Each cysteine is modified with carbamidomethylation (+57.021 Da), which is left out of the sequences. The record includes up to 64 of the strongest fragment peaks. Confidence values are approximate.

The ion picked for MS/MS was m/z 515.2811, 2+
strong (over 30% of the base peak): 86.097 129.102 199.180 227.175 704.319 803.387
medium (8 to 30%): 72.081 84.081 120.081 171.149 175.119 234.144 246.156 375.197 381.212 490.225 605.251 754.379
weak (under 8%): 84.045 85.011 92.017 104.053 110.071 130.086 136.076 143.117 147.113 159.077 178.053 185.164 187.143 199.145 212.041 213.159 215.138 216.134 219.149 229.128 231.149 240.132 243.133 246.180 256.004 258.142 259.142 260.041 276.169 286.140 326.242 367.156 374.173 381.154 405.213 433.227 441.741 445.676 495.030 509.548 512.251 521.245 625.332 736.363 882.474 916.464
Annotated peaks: imm(L/I) = 86.097, a2 = 199.180, y7 = 803.387, b2 = 227.175, y6 = 704.319, y5 = 605.251, imm(V) = 72.081, y4 = 490.225, y3 = 375.197, y1 = 175.119, y2 = 246.156, internal-VV-CO = 171.149, b3 = 326.242, y8 = 916.464, internal-LV-CO = 185.164, internal-LV = 213.159, internal-VV = 199.145, imm(E-H2O) = 84.045, y2-NH3 = 229.128
Best candidate: ILVVDDEAR
Confidence in the match: 0.99
Calculated mass: 1028.5502 Da
Share of listed intensity explained: 60%
Bond coverage: 8 of 8
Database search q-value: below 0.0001
Organism: Bacillus atrophaeus
Neutral mass: 1028.548 Da
Residues the ladder does not order: none

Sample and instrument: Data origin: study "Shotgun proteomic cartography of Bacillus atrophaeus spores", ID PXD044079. The sample analysed here came from Bacillus atrophaeus ATCC 9372. The digestion used trypsin. MS instrument: Q Exactive HF.